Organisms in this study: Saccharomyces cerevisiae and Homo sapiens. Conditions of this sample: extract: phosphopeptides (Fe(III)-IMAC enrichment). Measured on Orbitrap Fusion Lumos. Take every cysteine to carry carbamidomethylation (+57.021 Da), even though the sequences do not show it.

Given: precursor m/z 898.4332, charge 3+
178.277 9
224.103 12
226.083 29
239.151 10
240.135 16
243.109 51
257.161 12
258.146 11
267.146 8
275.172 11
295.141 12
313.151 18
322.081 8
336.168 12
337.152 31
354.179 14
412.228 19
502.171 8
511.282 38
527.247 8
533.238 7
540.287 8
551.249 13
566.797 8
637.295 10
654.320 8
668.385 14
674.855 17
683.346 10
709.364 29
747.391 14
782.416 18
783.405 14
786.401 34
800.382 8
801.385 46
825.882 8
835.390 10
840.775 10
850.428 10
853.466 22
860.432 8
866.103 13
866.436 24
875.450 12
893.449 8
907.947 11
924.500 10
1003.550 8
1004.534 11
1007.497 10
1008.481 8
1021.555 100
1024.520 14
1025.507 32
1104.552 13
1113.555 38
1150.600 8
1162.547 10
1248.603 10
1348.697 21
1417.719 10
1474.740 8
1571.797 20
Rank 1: NQKPSQVNGAPGS(+79.97)PTEPAGQKQHQK
Posterior probability: 99%
PTMs: phosphorylation on S13
Mass error: +2.2 ppm
Intensity explained: 59%
Bond coverage: 13 of 24
Ion assignments: 275.172 = y2; 412.228 = y3; 540.287 = y4; 668.385 = y5; 853.466 = y7; 924.500 = y8; 1021.555 = y9; 511.282 = y9++; 1150.600 = y10; 1348.697 = y12; 674.855 = y12++; 835.390 = y15++; 243.109 = b2; 683.346 = b6; 782.416 = b7; 1024.520 = b10; 257.161 = y2-H2O; 258.146 = y2-NH3; 1004.534 = y9-NH3; 566.797 = y10-H2O++; 1417.719 = y13-H3PO4; 709.364 = y13-H3PO4++; 1474.740 = y14-H3PO4; 1571.797 = y15-H3PO4; 786.401 = y15-H3PO4++; 850.428 = y17-H3PO4++; 226.083 = b2-NH3; 354.179 = b3-NH3; 1007.497 = b10-NH3; 1104.552 = b11-NH3; 295.141 = internal PSQ-H2O; 313.151 = internal PSQ; 322.081 = internal PGS(+79.97)